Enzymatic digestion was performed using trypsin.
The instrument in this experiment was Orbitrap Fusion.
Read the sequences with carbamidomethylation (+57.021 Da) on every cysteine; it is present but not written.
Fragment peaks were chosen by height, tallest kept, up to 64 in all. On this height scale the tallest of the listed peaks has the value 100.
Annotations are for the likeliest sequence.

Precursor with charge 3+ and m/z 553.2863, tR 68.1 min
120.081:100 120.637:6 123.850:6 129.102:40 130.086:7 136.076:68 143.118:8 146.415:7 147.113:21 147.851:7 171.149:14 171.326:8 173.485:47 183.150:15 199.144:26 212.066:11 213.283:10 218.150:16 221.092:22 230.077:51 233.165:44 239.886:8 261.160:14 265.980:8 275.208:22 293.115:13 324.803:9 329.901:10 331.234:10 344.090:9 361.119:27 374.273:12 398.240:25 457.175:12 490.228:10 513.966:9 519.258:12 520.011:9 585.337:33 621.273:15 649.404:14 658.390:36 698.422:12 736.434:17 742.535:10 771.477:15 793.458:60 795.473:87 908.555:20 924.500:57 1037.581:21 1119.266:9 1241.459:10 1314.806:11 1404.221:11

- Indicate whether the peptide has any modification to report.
  No modifications to list.

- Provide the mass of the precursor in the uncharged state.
  1656.837 Da, which is the difference m/z − 1.00728 multiplied by 3.

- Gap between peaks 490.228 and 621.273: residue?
  Peak-to-peak difference 131.045; matches methionine (M), residue mass 131.040.

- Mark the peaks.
  y1: 147.113
y2: 275.208
y3: 374.273
y6: 649.404
y7: 736.434
y8: 793.458
y9: 924.500
y10: 1037.581
b2: 261.160
b4: 490.228
b5: 621.273
y1-H2O: 129.102
y1-NH3: 130.086
a2: 233.165
internal DNM: 361.119
imm. F: 120.081

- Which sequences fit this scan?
  FIDNMLMGSGAFVKK (99%)

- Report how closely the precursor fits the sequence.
  Calculation gives m/z 553.2862, hence an error of +0.2 ppm.

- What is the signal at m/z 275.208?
  That peak, m/z 275.208, is y2: the last 2 residues (KK), charge 1+.